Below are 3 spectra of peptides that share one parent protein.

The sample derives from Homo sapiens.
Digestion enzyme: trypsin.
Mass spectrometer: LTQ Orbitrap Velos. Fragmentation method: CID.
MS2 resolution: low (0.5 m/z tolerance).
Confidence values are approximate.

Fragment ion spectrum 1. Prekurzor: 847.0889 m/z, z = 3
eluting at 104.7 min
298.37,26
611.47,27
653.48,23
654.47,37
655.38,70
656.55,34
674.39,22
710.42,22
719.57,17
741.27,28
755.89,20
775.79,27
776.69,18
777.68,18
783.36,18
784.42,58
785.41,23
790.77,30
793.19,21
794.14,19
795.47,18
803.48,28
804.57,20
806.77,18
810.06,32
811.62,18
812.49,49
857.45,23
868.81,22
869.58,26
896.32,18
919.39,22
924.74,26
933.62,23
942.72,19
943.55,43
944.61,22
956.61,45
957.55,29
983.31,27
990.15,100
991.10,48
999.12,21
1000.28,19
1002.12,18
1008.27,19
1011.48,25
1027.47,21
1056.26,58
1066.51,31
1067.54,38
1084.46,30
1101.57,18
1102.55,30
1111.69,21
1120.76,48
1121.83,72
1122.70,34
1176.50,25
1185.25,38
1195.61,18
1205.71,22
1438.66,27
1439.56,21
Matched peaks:
298.37 → y2+ +FK[+4.0251]
655.38 → y5+ +IED
956.61 → y8+ +DAD
1084.46 → y9+ +Q
611.47 → y10++ +H
775.79 → y13++ +LES
868.81 → y14++ +W
933.62 → y15++ +E
990.15 → y16++ +I
1056.26 → y17++ +K[+4.0251]
1120.76 → y18++ +E
1185.25 → y19++ +E
790.77 → y19+++
674.39 → b6+
803.48 → b7+ +E
1102.55 → b9+ +WL
1121.83 → b19++
1111.69 → y18-H2O++
719.57 → y12++ or b12-H2O++
656.55 → y5+ isotope
957.55 → y8+ isotope
Shortlist:
1) AVEEK[+4.0251]IEWLESHQDADIEDFK[+4.0251]	99%

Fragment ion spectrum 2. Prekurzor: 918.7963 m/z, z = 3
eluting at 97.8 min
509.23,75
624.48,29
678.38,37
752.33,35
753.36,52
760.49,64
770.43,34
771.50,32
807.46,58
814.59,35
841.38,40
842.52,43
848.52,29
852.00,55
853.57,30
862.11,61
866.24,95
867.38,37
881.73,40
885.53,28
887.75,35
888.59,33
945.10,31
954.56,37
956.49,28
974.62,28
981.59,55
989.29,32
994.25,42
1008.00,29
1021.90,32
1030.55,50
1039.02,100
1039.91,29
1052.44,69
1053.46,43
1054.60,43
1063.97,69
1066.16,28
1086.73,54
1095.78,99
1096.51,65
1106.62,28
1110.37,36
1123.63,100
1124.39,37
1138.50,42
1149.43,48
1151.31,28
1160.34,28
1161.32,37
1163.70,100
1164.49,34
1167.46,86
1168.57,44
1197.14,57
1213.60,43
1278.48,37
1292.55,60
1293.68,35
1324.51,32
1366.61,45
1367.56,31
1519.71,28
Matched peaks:
509.23 → y4+
753.36 → y6+ +ED
1052.44 → y9+ +ADI
1167.46 → y10+ +D
1519.71 → y13+ +SHQ
760.49 → y13++
881.73 → y15++ +LE
974.62 → y16++ +W
1039.02 → y17++ +E
1095.78 → y18++ +I
1163.70 → y19++ +K[+8.0142]
1292.55 → y21++ +EE
678.38 → b6+
1106.62 → b9+ +EWL
852.00 → b14++
945.10 → b16++ +AD
1066.16 → b18++ +IE
1123.63 → b19++ +D
1197.14 → b20++ +F
1053.46 → y9+ isotope
1168.57 → y10+ isotope
Shortlist:
1) AVEEK[+8.0142]IEWLESHQDADIEDFK[+8.0142]AK[+8.0142]	99%

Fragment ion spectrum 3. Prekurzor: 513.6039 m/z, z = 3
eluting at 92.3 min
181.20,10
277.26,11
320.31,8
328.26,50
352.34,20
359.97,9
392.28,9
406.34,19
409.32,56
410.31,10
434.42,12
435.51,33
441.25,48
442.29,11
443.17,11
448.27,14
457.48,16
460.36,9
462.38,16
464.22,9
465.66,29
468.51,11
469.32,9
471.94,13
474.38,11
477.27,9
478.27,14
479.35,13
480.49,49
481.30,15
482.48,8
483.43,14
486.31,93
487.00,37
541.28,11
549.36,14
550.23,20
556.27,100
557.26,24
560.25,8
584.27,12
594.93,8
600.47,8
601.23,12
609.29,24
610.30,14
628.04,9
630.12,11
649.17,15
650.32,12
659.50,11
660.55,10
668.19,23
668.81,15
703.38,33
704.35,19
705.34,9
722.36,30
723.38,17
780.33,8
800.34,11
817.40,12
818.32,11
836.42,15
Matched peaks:
181.20 → y1+ +R[+6.0201]
328.26 → y2+ +F
441.25 → y3+ +L
556.27 → y4+ +D
703.38 → y5+ +M[+15.9949]
817.40 → y6+ +N
409.32 → y6++
465.66 → y7++ +L
594.93 → y9++ +EE
668.81 → y10++ +F
609.29 → b5+
722.36 → b6+ +L
836.42 → b7+ +N
442.29 → y3+ isotope
557.26 → y4+ isotope
704.35 → y5+ isotope
723.38 → b6+ isotope
Shortlist:
1) AK[+4.0251]FEELNM[+15.9949]DLFR[+6.0201]	99%

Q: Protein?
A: Endoplasmic reticulum chaperone BiP (HSPA5, P11021).

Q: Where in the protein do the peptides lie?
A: AKFEELNMDLFR (325-336), AVEEKIEWLESHQDADIEDFK (597-617), AVEEKIEWLESHQDADIEDFKAK (597-619).

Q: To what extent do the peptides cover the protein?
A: 5% (35 of 654 residues).